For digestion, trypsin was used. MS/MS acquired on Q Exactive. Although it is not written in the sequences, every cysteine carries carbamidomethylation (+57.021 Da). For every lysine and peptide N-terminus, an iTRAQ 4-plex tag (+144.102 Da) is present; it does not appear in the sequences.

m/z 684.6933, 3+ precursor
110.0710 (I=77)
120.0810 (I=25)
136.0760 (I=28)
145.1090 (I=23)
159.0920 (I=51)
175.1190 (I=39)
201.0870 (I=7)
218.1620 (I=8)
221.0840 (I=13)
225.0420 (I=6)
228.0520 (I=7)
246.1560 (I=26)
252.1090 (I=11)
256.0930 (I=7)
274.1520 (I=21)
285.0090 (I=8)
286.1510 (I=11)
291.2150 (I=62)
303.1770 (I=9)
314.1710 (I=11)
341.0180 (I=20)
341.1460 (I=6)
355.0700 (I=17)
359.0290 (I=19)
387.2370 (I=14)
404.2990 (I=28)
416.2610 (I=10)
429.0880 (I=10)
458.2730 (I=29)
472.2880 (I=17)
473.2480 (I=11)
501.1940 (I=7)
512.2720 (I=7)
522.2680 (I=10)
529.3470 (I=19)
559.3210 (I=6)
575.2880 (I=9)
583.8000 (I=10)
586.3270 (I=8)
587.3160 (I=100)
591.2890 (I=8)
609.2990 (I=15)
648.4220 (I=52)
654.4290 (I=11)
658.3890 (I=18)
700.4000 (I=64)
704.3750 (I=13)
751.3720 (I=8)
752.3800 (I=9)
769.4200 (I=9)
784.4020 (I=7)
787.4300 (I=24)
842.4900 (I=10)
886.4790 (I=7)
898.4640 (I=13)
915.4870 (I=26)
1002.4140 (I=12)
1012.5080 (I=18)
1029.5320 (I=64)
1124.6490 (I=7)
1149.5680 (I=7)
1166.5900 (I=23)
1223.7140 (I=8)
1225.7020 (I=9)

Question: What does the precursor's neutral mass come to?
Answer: 2051.058 Da, from (m/z − 1.00728) × 3.

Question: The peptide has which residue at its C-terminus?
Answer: Arginine, symbol R.

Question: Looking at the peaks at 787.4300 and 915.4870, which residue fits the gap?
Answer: The gap equals 128.0570 and corresponds to glutamine (Q), which has a residue mass of 128.0586.

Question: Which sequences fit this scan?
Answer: ELAELWHNQEELLQR (99%)

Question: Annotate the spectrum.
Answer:
587.32 b4
110.07 immonium H
1029.53 y8
700.40 b5
159.09 immonium W
175.12 y1
458.27 b3
915.49 y7
246.16 a1
787.43 y6
1166.59 y9
145.11 intact tag
274.15 b1
529.35 y4
1012.51 y8-NH3
658.39 y5
387.24 b2
898.46 y7-NH3
314.17 internal-LAE
252.11 internal-HN
286.15 y2-NH3
416.26 y3
583.80 y9(2+)
769.42 y6-H2O
575.29 y9-NH3(2+)
303.18 y2
886.48 b6
512.27 b7(2+)
501.19 internal-NQEE
201.09 internal-AE
1149.57 y9-NH3
559.32 a4

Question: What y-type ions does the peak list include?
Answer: y1, y2, y3, y4, y5, y6, y7, y8 and y9.

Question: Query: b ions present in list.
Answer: b1, b2, b3, b4, b5, b6 and b7.